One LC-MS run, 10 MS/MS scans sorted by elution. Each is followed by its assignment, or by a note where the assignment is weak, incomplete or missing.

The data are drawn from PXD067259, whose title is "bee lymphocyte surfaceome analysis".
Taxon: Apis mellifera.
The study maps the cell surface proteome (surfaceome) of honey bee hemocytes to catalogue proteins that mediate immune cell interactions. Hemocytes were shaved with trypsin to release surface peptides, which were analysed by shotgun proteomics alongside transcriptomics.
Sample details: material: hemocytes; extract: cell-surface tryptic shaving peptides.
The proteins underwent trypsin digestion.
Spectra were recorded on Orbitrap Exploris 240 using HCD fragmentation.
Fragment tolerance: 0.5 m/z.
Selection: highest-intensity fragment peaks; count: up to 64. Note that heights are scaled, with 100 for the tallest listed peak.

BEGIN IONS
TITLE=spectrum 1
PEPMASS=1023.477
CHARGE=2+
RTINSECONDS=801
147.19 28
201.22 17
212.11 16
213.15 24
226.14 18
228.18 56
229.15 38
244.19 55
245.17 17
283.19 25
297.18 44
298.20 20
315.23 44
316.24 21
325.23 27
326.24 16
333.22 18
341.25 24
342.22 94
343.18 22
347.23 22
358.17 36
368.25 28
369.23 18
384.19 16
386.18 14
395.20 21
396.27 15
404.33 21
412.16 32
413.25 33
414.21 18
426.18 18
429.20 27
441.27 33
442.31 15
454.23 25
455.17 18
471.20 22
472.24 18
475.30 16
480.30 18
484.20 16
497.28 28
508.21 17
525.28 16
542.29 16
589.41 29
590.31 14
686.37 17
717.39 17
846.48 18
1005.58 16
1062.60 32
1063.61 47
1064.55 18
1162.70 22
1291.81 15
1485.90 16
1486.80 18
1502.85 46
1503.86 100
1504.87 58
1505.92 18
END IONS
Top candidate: LNNEAPDEVSEEQNQTVK via the M+2 peak, probability 95%
Explained peaks:
- y1, 147.19
- b2, 228.18
- b3-NH3, 325.23
- b3, 342.22
- y3, 347.23
- b4-NH3, 454.23
- b4, 471.20
- y4, 475.30
- b5-NH3, 525.28
- b5, 542.29
- y5, 589.41
- y5 iso1, 590.31
- y6, 717.39
- y7, 846.48
- y9, 1062.60
- y13, 1502.85

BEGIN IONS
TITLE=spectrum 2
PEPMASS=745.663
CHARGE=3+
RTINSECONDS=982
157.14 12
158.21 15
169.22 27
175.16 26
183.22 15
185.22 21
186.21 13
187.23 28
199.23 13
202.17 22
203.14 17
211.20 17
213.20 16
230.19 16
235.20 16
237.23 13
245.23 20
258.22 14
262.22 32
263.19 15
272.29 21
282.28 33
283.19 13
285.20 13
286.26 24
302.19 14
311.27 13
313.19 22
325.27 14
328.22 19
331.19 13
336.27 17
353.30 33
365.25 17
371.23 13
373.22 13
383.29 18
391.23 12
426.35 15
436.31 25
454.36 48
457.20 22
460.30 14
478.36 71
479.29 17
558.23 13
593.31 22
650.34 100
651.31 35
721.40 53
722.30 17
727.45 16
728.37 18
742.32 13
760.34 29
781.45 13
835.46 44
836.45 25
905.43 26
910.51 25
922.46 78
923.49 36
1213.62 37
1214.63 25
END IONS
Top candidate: APLATPDDETSDVSNAGDSESR via the M+1 peak, probability 99%
Explained peaks:
- y1-NH3, 158.21
- b2, 169.22
- y1, 175.16
- y2-NH3, 245.23
- y2, 262.22
- b3, 282.28
- a4, 325.27
- b4, 353.30
- y3-H2O, 373.22
- y3, 391.23
- a5, 426.35
- b5-H2O, 436.31
- b5, 454.36
- y4-H2O, 460.30
- y4, 478.36
- y4 iso1, 479.29
- y5, 593.31
- y6, 650.34
- y6 iso1, 651.31
- y7, 721.40
- y7 iso1, 722.30
- y14++, 727.45
- b8, 781.45
- y8, 835.46
- y8 iso1, 836.45
- y9-NH3, 905.43
- b9, 910.51
- y9, 922.46
- y9 iso1, 923.49
- b12, 1213.62
- b12 iso1, 1214.63

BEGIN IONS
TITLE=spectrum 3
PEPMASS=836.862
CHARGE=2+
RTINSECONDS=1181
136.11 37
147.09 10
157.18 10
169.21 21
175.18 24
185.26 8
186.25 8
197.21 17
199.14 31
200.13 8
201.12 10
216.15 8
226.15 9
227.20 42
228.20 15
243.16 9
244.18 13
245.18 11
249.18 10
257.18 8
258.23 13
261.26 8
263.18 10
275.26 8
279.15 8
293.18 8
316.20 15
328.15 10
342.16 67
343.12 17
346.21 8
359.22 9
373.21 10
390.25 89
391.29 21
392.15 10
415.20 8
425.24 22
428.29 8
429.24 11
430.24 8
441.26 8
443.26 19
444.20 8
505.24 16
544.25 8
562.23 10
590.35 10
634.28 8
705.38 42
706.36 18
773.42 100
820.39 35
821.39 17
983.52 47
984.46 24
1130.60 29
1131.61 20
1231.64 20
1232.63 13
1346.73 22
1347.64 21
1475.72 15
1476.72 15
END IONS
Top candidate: VPEDTFYDAEDGSAR via the M+1 peak, probability 99%
Explained peaks:
- immonium Y, 136.11
- y1-H2O, 157.18
- a2, 169.21
- y1, 175.18
- b2, 197.21
- y3-NH3, 316.20
- y4-NH3, 373.21
- y4, 390.25
- y4 iso1, 391.29
- b4, 441.26
- y5, 505.24
- y6, 634.28
- y7, 705.38
- y7 iso1, 706.36
- y8, 820.39
- y8 iso1, 821.39
- y9, 983.52
- y9 iso1, 984.46
- y10, 1130.60
- y10 iso1, 1131.61
- y11, 1231.64
- y11 iso1, 1232.63
- y12, 1346.73
- y12 iso1, 1347.64
- y13, 1475.72
- y13 iso1, 1476.72

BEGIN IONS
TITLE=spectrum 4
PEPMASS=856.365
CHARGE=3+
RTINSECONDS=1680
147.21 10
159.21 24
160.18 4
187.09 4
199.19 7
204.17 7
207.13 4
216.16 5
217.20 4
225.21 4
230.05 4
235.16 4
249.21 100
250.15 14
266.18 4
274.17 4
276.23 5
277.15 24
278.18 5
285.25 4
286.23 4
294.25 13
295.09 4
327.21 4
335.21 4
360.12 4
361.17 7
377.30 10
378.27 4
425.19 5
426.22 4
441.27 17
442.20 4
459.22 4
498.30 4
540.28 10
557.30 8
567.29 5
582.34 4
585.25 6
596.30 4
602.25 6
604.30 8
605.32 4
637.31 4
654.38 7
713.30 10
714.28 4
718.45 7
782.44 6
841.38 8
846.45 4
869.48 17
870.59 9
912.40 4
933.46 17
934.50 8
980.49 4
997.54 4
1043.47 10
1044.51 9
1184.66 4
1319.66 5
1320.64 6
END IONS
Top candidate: YIMDNSHQQSDWQSQNYM(+15.99)FK via the M+1 peak, probability 99%
Explained peaks:
- y1, 147.21
- immonium W, 159.21
- a2, 249.21
- y2-H2O, 276.23
- b2, 277.15
- y2, 294.25
- y3, 441.27
- y3 iso1, 442.20
- y4, 604.30
- b5, 637.31
- y5, 718.45
- y6, 846.45
- y7, 933.46
- y7 iso1, 934.50
- y8-H2O, 1043.47
- b11, 1319.66

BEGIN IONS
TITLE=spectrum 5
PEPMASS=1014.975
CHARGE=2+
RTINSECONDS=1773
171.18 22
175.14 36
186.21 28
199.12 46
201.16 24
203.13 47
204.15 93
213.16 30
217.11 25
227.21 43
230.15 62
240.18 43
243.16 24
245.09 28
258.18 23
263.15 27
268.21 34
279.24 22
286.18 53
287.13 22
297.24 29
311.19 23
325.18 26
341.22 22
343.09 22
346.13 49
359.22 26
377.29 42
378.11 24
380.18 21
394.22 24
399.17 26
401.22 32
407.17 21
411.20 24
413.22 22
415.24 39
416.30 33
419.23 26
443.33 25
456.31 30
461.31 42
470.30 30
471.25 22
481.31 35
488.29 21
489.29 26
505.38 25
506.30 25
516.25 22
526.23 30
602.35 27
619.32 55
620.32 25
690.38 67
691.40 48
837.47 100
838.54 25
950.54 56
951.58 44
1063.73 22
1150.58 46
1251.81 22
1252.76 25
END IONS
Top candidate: DSTDETQTSLLFANQTEK via the M+1 peak, probability 99%
Explained peaks:
- a2, 175.14
- b2, 203.13
- y2-H2O, 258.18
- b3-H2O, 286.18
- y3-H2O, 359.22
- y3, 377.29
- b4-H2O, 401.22
- b4, 419.23
- y4-NH3, 488.29
- y4, 505.38
- y5-NH3, 602.35
- y5, 619.32
- y5 iso1, 620.32
- y6, 690.38
- y7, 837.47
- y7 iso1, 838.54
- y8, 950.54
- y9, 1063.73
- y10, 1150.58
- y11, 1251.81

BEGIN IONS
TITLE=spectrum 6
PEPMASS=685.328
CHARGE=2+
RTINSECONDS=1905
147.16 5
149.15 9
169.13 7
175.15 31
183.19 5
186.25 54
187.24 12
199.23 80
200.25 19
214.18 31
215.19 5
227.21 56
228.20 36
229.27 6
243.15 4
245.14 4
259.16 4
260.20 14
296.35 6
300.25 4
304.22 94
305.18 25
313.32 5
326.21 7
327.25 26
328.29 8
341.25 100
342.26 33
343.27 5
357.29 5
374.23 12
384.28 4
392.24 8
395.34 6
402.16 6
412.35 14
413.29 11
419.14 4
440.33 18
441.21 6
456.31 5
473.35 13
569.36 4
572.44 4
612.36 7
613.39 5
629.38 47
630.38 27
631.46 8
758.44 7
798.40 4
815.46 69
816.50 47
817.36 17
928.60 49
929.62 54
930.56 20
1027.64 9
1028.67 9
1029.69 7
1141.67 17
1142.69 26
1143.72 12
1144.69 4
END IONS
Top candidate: M(+15.99)QMDEFVVNLK, probability 35%; or MQM(+15.99)DEFVVNLK, probability 25%; or something unlisted, probability 40%
The site of the modification is ambiguous.
Explained peaks for the leading candidate:
- y1, 147.16
- y2-NH3, 243.15
- b2-NH3, 259.16
- y2, 260.20
- y3-NH3, 357.29
- y3, 374.23
- y4-NH3, 456.31
- y4, 473.35
- y5, 572.44
- b6, 798.40

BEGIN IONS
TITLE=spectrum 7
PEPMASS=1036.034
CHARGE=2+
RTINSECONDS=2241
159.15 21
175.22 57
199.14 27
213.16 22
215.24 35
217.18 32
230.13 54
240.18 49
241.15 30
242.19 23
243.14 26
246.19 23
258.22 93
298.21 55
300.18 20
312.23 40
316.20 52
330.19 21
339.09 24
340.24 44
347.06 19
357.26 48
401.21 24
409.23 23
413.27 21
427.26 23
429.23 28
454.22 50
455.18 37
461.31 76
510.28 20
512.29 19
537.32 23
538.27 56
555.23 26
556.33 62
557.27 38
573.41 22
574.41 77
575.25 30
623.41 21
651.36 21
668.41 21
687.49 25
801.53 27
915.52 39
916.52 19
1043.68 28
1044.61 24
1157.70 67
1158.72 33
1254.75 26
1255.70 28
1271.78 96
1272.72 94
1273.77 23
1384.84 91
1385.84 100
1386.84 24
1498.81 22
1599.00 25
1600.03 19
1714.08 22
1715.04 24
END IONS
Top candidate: QEVDTLLNNQNNILNTAR via the M+1 peak, probability 98%
Explained peaks:
- y1, 175.22
- a2, 230.13
- b2-H2O, 240.18
- y2, 246.19
- b2, 258.22
- y3-NH3, 330.19
- b3-NH3, 340.24
- b3, 357.26
- b4-H2O, 454.22
- y4, 461.31
- b5-H2O, 555.23
- b5-NH3, 556.33
- b5, 573.41
- y5, 574.41
- y5 iso1, 575.25
- b6-H2O, 668.41
- y6, 687.49
- y7, 801.53
- y8, 915.52
- y8 iso1, 916.52
- y9, 1043.68
- y10, 1157.70
- y10 iso1, 1158.72
- y11-NH3, 1254.75
- y11, 1271.78
- y11 iso1, 1272.72
- y12, 1384.84
- y14, 1599.00
- y14 iso1, 1600.03
- y15, 1714.08
- y15 iso1, 1715.04

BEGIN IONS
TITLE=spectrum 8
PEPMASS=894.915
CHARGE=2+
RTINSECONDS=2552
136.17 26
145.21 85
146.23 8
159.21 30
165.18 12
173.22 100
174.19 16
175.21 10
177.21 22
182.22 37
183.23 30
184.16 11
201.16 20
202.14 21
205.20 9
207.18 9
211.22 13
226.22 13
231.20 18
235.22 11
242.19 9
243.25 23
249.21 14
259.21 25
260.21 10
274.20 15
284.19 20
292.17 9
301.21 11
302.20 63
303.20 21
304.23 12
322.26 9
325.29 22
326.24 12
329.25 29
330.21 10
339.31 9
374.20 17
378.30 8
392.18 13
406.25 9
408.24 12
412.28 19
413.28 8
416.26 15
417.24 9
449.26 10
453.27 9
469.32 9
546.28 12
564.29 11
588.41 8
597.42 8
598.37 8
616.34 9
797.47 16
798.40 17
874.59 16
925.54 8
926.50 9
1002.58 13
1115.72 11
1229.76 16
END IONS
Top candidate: TAEFDWNKPINSGFY, probability 99%
Explained peaks:
- immonium Y, 136.17
- a2, 145.21
- immonium W, 159.21
- b2, 173.22
- y1, 182.22
- a3, 274.20
- b3-H2O, 284.19
- b3, 302.20
- y2, 329.25
- b4, 449.26
- b5-H2O, 546.28
- b5, 564.29
- y7, 797.47
- y8, 925.54

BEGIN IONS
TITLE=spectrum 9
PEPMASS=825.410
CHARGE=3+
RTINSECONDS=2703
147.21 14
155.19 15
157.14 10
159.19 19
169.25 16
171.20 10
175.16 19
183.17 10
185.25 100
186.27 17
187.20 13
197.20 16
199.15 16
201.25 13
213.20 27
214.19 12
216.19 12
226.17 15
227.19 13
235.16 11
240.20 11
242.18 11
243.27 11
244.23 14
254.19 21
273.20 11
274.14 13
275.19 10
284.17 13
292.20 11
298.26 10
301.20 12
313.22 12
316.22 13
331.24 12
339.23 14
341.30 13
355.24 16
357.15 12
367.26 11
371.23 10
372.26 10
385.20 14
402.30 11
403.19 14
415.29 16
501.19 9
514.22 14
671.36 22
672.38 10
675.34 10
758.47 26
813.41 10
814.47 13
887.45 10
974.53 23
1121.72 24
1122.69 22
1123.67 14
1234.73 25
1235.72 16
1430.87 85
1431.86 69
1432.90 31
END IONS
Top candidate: VIQSDAEYHPVLFSESPWNVR via the M+1 peak, probability 99%
Explained peaks:
- y1-H2O, 157.14
- immonium W, 159.19
- y1, 175.16
- a2, 185.25
- b2, 213.20
- y2, 274.14
- a3, 313.22
- b3, 341.30
- y3-NH3, 371.23
- y5, 671.36
- y5 iso1, 672.38
- y6, 758.47
- y7, 887.45
- y8, 974.53
- y9, 1121.72
- y10, 1234.73
- y10 iso1, 1235.72
- y12, 1430.87
- y12 iso1, 1431.86

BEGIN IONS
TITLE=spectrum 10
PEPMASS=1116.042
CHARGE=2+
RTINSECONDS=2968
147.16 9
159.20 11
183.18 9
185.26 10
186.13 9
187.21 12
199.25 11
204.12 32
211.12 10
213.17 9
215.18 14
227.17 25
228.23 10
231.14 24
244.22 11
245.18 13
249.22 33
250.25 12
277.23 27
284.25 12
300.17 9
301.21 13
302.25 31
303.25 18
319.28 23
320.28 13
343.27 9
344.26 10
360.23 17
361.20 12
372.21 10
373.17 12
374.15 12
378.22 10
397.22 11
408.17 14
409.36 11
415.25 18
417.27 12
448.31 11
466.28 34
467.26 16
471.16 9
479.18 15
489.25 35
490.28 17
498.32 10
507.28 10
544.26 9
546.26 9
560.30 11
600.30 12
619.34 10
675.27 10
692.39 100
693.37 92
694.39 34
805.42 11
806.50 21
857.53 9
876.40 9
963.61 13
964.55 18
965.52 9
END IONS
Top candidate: YLTEAVDEYAISALPEFDGK, probability 99%
Explained peaks:
- y1, 147.16
- y2-NH3, 187.21
- y2, 204.12
- a2, 249.22
- b2, 277.23
- y3-H2O, 301.21
- y3, 319.28
- b3-H2O, 360.23
- b3, 378.22
- y4-H2O, 448.31
- y4, 466.28
- b4-H2O, 489.25
- b4, 507.28
- b5-H2O, 560.30
- y6, 692.39
- y7, 805.42
- y8, 876.40
- y9, 963.61